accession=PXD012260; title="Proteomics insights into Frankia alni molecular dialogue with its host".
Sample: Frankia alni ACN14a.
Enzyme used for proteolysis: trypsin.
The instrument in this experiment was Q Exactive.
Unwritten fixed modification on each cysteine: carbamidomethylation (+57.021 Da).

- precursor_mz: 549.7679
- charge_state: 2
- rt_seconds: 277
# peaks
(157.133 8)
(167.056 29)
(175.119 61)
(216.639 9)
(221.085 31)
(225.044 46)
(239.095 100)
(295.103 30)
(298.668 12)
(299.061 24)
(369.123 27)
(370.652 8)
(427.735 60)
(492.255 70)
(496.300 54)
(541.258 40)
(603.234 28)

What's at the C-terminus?
Residue: arginine (R).

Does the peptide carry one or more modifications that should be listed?
No, nothing to report.

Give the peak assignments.
y1 (175.119); y4 (496.300); y7 2+ (427.735); y8 2+ (492.255); b5 (603.234); b6 2+ (370.652); prec-NH3 2+ (541.258)

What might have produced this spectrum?
* DESRDHAIR | 0.99

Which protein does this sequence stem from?
TetR-family transcriptional regulator (FRAAL1219, Q0RRD9), residues 17 to 25.

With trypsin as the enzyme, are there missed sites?
Missed after R4; count 1.

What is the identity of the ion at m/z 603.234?
That's b5 at m/z 603.234, in other words the first 5 residues (DESRD), charge 1+.

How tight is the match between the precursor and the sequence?
That is an error of -0.1 ppm, since the calculated m/z is 549.7680.